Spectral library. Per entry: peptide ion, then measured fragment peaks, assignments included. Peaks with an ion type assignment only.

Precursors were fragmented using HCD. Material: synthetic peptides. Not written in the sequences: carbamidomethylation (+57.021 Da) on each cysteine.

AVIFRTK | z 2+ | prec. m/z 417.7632
<pre>
* 129.103 ... 2 (y1-18)
* 143.118 ... 62 (a2)
* 147.113 ... 2 (y1)
* 171.113 ... 49 (b2)
* 248.160 ... 2 (y2)
* 284.197 ... 8 (b3)
* 323.706 ... 2 (y5-18^2)
* 332.711 ... 82 (y5^2)
* 382.245 ... 20 (y6^2)
* 404.263 ... 6 (y3)
* 408.760 ... 3 (parent-18^2)
* 533.319 ... 2 (y4-18)
* 551.331 ... 47 (y4)
* 587.368 ... 2 (b5)
* 646.403 ... 2 (y5-18)
* 647.393 ... 2 (y5-17)
* 664.415 ... 100 (y5)
* 688.417 ... 2 (b6)
* 763.488 ... 1 (y6)
</pre>
Confidence: firm

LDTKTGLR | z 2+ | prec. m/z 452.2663
<pre>
* 175.119 ... 3 (y1)
* 201.124 ... 6 (a2)
* 212.139 ... 3 (int. TK-18)
* 229.118 ... 14 (b2)
* 230.150 ... 9 (int. TK)
* 287.687 ... 3 (y5^2)
* 329.206 ... 13 (y6-18^2)
* 330.166 ... 3 (b3)
* 338.211 ... 100 (y6^2)
* 345.224 ... 8 (y3)
* 386.719 ... 4 (y7-18^2)
* 395.725 ... 34 (y7^2)
* 428.262 ... 2 (y4-18)
* 440.251 ... 2 (b4-18)
* 443.262 ... 48 (parent-18^2)
* 446.273 ... 42 (y4)
* 458.260 ... 1 (b4)
* 559.308 ... 2 (b5)
* 574.368 ... 12 (y5)
* 675.415 ... 22 (y6)
* 729.416 ... 1 (b7)
* 772.430 ... 1 (y7-18)
* 790.442 ... 8 (y7)
</pre>
Confidence: firm